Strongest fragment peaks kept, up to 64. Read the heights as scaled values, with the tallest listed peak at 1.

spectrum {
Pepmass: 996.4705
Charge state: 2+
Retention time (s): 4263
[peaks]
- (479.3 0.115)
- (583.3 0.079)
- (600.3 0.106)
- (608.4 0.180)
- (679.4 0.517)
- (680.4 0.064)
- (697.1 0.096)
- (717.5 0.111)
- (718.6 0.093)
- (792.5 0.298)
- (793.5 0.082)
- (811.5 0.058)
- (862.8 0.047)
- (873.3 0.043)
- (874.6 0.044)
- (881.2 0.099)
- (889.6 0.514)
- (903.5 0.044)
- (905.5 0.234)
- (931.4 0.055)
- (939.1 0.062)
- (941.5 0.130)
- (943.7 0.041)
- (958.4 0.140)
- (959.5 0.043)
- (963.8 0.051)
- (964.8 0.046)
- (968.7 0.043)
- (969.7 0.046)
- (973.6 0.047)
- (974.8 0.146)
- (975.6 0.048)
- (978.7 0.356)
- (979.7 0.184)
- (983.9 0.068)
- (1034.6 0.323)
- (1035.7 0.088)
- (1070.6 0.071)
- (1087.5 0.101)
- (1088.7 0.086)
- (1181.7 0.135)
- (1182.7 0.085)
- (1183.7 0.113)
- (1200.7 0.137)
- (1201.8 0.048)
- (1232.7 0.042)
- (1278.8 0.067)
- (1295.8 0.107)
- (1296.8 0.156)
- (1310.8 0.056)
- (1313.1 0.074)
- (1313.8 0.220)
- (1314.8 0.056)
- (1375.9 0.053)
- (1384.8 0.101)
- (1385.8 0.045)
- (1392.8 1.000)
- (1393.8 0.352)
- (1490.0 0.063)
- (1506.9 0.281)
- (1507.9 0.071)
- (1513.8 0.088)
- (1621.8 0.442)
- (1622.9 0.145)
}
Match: DVGVDNPNFELLAENAM(+15.99)K (fair, 75%) or DVGVDNPNFELLAENSMK (speculative, 10%)
More than one peptide fits the precursor and some of the fragments.
Observed mass: 1990.926 Da
Marked peaks (first sequence):
479.3,y4
608.4,y5
679.4,y6
792.5,y7
905.5,y8
1034.6,y9
1181.7,y10
1295.8,y11
1392.8,y12
697.1,y12^2
1506.9,y13
1621.8,y14
889.6,y16^2
939.1,y17^2
600.3,b6
811.5,b8
958.4,b9
1087.5,b10
1200.7,b11
1313.8,b12
1384.8,b13
1513.8,b14
1278.8,y11-17
1375.9,y12-17
583.3,b6-17
941.5,b9-17
1070.6,b10-17
1296.8,b12-17
959.5,b9+i
1035.7,y9+i
1088.7,b10+i
1201.8,b11+i
1314.8,b12+i
1385.8,b13+i
1393.8,y12+i
1507.9,y13+i
1622.9,y14+i

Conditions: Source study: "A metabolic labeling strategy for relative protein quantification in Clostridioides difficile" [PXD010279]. Source organism: Clostridioides difficile 630. Sample details: strain: 630Δerm; material: cells; extract: cytosolic protein fraction; medium: brain heart infusion (BHI) complex medium; time: late exponential phase; internal standard: 15N-labelled cells grown on 15N-CDCM. Protein digestion was performed with trypsin. Instrument: LTQ Orbitrap Velos (fragmentation by CID). MS2 resolution: low (0.5 m/z tolerance).